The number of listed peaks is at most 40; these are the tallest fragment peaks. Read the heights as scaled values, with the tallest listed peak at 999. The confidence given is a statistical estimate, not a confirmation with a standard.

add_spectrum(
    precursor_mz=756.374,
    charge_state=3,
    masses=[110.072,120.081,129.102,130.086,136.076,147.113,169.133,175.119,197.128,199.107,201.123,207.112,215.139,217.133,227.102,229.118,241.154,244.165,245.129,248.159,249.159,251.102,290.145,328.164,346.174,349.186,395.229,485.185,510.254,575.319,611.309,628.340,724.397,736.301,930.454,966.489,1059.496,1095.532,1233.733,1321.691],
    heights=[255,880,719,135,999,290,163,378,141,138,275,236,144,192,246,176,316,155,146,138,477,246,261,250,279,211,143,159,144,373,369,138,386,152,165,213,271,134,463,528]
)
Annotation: 120.08 [imm(F)] | 129.10 [y1-H2O] | 130.09 [y1-NH3] | 147.11 [y1] | 248.16 [y2] | 395.23 [y3] | 485.19 [internal PEEE] | 510.25 [y4] | 575.32 [b5] | 611.31 [y5] | 724.40 [y6] | 930.45 [b8] | 966.49 [y8] | 1059.50 [b9] | 1095.53 [y9]
Suggested sequence: KFADIPEEELENQLTDFTK
Estimated probability: 99%
Other contenders: none
Molecular formula: C101H155N23O36
Backbone bonds with an ion: 11 of 18
Source protein: MICOS complex subunit MIC60 (LOC118270324, A0A9R0D698)

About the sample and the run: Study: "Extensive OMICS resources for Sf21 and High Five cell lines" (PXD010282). The study's record names Spodoptera frugiperda and Trichoplusia ni. Experimental condition: strain: Sf21; material: cells; extract: tryptic peptides, high pH reversed-phase prefractionated; method: MaxQuant Andromeda peak list, HCD FTMS. Proteolysis was carried out with trypsin. Where isotope peaks gave a fragment's charge, it was converted to its singly charged m/z.